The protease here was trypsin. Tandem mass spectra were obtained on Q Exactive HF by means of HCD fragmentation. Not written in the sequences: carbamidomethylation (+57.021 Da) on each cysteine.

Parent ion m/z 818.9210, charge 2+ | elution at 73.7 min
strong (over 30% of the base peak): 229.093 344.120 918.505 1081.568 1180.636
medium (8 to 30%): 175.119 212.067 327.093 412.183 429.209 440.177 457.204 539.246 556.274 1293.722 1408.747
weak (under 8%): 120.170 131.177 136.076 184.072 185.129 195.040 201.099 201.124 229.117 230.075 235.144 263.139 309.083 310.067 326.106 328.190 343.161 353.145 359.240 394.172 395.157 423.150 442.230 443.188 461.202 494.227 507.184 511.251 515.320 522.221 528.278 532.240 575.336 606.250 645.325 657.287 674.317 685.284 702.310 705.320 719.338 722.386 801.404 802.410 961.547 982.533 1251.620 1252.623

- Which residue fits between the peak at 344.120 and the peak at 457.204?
  A gap of 113.084 fits leucine or isoleucine (L/I), residue mass 113.084.

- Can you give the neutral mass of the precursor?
  Neutral mass: 1635.827 Da; formula: (m/z − 1.00728) × 2.

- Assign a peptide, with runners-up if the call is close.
  NNDIVYVPFSEAIR
Assignment confidence: 99%

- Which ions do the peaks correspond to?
  136.076 (immonium Y); 175.119 (y1); 185.129 (int(AI)); 201.099 (a2); 201.124 (int(DI-CO)); 212.067 (b2-NH3); 229.093 (b2); 229.117 (int(DI)); 235.144 (int(VY-CO)); 263.139 (int(VY)); 326.106 (b3-H2O); 327.093 (b3-NH3); 343.161 (int(NDI)); 344.120 (b3); 359.240 (y3); 429.209 (a4); 440.177 (b4-NH3); 442.230 (int(NDIV)); 457.204 (b4); 461.202 (int(PFSE)); 528.278 (a5); 532.240 (int(PFSEA)); 539.246 (b5-NH3); 556.274 (b5); 645.325 (int(PFSEAI)); 702.310 (b6-NH3); 719.338 (b6); 722.386 (y6); 802.410 (y7-NH3); 918.505 (y8); 1081.568 (y9); 1180.636 (y10); 1293.722 (y11); 1408.747 (y12)